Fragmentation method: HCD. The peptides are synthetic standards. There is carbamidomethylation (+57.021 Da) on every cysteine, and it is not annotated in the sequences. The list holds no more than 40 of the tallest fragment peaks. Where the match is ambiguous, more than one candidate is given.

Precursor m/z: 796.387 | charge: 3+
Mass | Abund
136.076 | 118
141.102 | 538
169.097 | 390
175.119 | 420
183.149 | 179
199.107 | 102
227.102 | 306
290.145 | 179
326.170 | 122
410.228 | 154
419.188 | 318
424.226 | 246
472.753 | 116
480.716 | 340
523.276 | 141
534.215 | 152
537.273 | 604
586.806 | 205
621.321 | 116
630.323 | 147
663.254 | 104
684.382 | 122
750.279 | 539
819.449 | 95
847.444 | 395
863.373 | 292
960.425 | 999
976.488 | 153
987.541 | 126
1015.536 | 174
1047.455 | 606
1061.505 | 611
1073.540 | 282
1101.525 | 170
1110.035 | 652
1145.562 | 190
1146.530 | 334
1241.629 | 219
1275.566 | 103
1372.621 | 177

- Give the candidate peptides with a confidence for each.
  PAPPGRYLYPEVSPLSEDEDR
Match probability: 99%

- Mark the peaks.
  136.08 [Imm-Y]; 141.10 [a2]; 169.10 [b2]; 175.12 [y1]; 199.11 [PE-CO internal]; 227.10 [PE internal]; 290.15 [y2]; 326.17 [PEV internal]; 419.19 [y3]; 480.72 [y8++]; 534.22 [y4]; 537.27 [YLYP internal]; 621.32 [b11++]; 663.25 [y5]; 684.38 [PPGRYL internal]; 863.37 [y7]; 960.43 [y8]; 987.54 [a9]; 1015.54 [b9]; 1047.46 [y9]; 1061.51 [y18++]; 1101.53 [y19-NH3++]; 1110.04 [y19++]; 1145.56 [y20++]; 1146.53 [y10]; 1241.63 [b11]; 1275.57 [y11]; 1372.62 [y12]

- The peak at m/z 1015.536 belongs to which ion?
  m/z 1015.536 is b9: the first 9 residues (PAPPGRYLY), charge 1+.

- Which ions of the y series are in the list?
  y1, y2, y3, y4, y5, y7, y8, y9, y10, y11, y12, y18, y19 and y20.